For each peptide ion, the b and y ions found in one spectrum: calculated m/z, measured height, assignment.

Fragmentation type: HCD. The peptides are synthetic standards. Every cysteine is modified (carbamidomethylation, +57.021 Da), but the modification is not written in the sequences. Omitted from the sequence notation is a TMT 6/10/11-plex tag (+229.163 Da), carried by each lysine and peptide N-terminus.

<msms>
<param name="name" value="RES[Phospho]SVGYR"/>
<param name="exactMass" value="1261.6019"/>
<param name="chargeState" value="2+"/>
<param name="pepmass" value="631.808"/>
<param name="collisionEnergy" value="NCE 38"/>
<mz>175.119 338.182 386.271 395.204 463.221 494.272 515.314 581.304 748.303</mz>
<relInt>100 13 59 30 6 18 29 49 8</relInt>
<label>"y1+" "y2+" "b1+" "y3+" "b6++" "y4+" "b2+" "y5+" "y6+"</label>
</msms>

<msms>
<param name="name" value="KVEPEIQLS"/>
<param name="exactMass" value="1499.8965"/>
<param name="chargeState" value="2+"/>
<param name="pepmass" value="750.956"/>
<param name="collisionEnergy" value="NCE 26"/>
<mz>106.050 219.134 347.193 456.800 521.321 577.863 587.428 641.892 686.372 686.497 698.434 815.539 1041.635 1154.719 1282.777</mz>
<relInt>1 2 3 1 15 21 2 100 4 2 50 7 3 5 2</relInt>
<label>"y1+" "y2+" "y3+" "b4++" "b5++" "b6++" "b1+" "b7++" "y6+" "b2+" "b8++" "b3+" "b5+" "b6+" "b7+"</label>
</msms>

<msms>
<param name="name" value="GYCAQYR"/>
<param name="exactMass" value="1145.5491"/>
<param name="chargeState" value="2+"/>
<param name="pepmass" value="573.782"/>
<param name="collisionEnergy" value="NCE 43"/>
<mz>175.119 287.192 338.182 450.255 466.241 537.278 610.286 681.323 697.309 809.381 860.372</mz>
<relInt>100 26 17 37 6 13 62 41 10 26 5</relInt>
<label>"y1+" "b1+" "y2+" "b2+" "y3+" "y4+" "b3+" "b4+" "y5+" "b5+" "y6+"</label>
</msms>

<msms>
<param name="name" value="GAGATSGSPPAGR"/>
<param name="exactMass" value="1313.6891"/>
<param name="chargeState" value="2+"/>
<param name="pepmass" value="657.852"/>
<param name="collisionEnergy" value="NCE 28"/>
<mz>175.119 287.192 358.229 415.250 486.287 497.283 587.335 641.337 674.367 728.369 731.389 818.421 829.416 900.453 957.475 1140.585</mz>
<relInt>15 13 22 13 20 40 18 13 11 14 12 100 14 9 23 11</relInt>
<label>"y1+" "b1+" "b2+" "b3+" "b4+" "y5+" "b5+" "y7+" "b6+" "y8+" "b7+" "b8+" "y9+" "y10+" "y11+" "b12+"</label>
</msms>

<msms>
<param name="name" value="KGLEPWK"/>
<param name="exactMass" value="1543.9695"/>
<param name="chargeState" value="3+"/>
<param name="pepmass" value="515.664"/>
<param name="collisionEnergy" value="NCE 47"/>
<mz>294.218 322.728 330.208 376.276 379.270 443.792 492.318 562.355 587.428 644.450 659.408 757.534 788.450 886.576 901.534 958.556</mz>
<relInt>19 46 3 100 36 33 18 46 14 20 66 10 5 10 1 5</relInt>
<label>"b1++" "b2++" "y3++" "y1+" "b3++" "b4++" "b5++" "y2+" "b1+" "b2+" "y3+" "b3+" "y4+" "b4+" "y5+" "y6+"</label>
</msms>

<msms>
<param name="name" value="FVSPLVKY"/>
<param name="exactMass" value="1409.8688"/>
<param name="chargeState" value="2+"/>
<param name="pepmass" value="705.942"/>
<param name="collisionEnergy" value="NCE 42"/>
<mz>377.239 476.307 539.339 563.339 615.405 638.407 660.392 751.492 773.476 848.544 872.544 935.576 1034.645</mz>
<relInt>100 40 32 33 3 14 1 3 15 19 7 9 4</relInt>
<label>"b1+" "b2+" "y2+" "b3+" "b7++" "y3+" "b4+" "y4+" "b5+" "y5+" "b6+" "y6+" "y7+"</label>
</msms>

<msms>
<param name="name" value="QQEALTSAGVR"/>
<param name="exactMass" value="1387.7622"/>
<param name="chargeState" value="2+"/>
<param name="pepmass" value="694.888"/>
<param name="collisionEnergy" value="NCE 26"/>
<mz>175.119 331.209 358.229 486.287 489.278 590.326 615.330 686.367 703.410 774.447 799.451 900.499 903.489 987.531 1031.548 1058.568 1115.589 1214.658</mz>
<relInt>30 7 37 16 7 9 26 100 7 31 13 12 15 8 33 12 15 23</relInt>
<label>"y1+" "y3+" "b1+" "b2+" "y5+" "y6+" "b3+" "b4+" "y7+" "y8+" "b5+" "b6+" "y9+" "b7+" "y10+" "b8+" "b9+" "b10+"</label>
</msms>

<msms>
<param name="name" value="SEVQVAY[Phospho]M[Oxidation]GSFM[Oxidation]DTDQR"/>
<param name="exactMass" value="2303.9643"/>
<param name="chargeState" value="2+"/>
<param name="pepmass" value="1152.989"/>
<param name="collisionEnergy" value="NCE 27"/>
<mz>175.119 303.178 317.202 418.204 446.245 519.252 545.313 634.279 673.372 772.440 781.315 843.477 928.383 1015.415 1086.507 1219.472 1233.542 1290.564 1462.501 1533.539 1632.607 1760.666 1786.727</mz>
<relInt>10 100 8 3 22 41 26 6 25 34 6 21 3 3 10 4 6 2 6 10 6 3 8</relInt>
<label>"y1+" "y2+" "b1+" "y3+" "b2+" "y4+" "b3+" "y5+" "b4+" "b5+" "y6+" "b6+" "y7+" "y8+" "b7+" "y10+" "b8+" "b9+" "y11+" "y12+" "y13+" "y14+" "b13+"</label>
</msms>

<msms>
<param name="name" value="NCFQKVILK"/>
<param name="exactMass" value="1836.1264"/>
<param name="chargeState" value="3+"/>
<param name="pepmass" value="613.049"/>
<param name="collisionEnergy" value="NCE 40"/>
<mz>344.213 376.276 489.360 504.244 529.889 568.818 593.918 602.444 618.352 651.312 667.452 674.894 701.512 731.436 747.468 779.371 1058.770 1136.629 1186.829 1235.697 1348.781 1461.865</mz>
<relInt>40 100 89 40 18 95 13 80 89 27 14 58 52 26 21 43 6 8 2 6 4 2</relInt>
<label>"b1+" "y1+" "y2+" "b2+" "y5++" "b5++" "y6++" "y3+" "b6++" "b3+" "y7++" "b7++" "y4+" "b8++" "y8++" "b4+" "y5+" "b5+" "y6+" "b6+" "b7+" "b8+"</label>
</msms>

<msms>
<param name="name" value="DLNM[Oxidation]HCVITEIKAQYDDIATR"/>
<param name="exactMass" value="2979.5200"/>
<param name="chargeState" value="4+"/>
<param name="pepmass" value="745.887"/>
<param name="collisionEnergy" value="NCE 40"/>
<mz>175.119 276.167 345.197 347.204 428.713 458.281 460.288 508.728 558.262 572.324 575.315 622.677 690.342 705.383 719.360 761.925 764.402 826.446 853.405 856.418 876.970 933.512 981.464 983.046 1052.501 1063.062 1064.568 1409.759</mz>
<relInt>51 5 26 10 22 23 73 26 10 100 41 2 8 14 43 19 8 16 12 11 55 47 10 32 26 18 7 7</relInt>
<label>"y1+" "y2+" "b1+" "y3+" "b5++" "b2+" "y4+" "b6++" "b7++" "b3+" "y5+" "y14+++" "y6+" "y10++" "b4+" "y11++" "b15+++" "y12++" "y7+" "b5+" "y13++" "y14++" "y8+" "y15++" "y9+" "y16++" "b14++" "y10+"</label>
</msms>

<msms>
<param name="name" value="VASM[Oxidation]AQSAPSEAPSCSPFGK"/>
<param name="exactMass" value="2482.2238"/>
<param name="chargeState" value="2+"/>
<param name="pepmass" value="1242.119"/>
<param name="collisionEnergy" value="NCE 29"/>
<mz>329.239 376.276 400.276 433.297 487.308 580.366 634.343 677.418 705.380 746.869 764.450 833.439 920.471 924.481 991.508 1011.513 1088.561 1108.566 1175.593 1179.603 1304.635 1308.646 1375.672 1395.678 1492.730 1559.757 1563.767 1650.799 1719.788 1778.858 1806.820 1849.895</mz>
<relInt>15 9 14 15 9 2 9 41 10 3 15 21 21 7 57 5 2 84 3 36 16 7 29 5 100 2 18 19 3 5 4 6</relInt>
<label>"b1+" "y1+" "b2+" "y2+" "b3+" "y3+" "b4+" "y4+" "b5+" "y12++" "y5+" "b6+" "b7+" "y6+" "b8+" "y7+" "b9+" "y8+" "b10+" "y9+" "b11+" "y10+" "b12+" "y11+" "y12+" "b14+" "y13+" "y14+" "b15+" "y15+" "b16+" "y16+"</label>
</msms>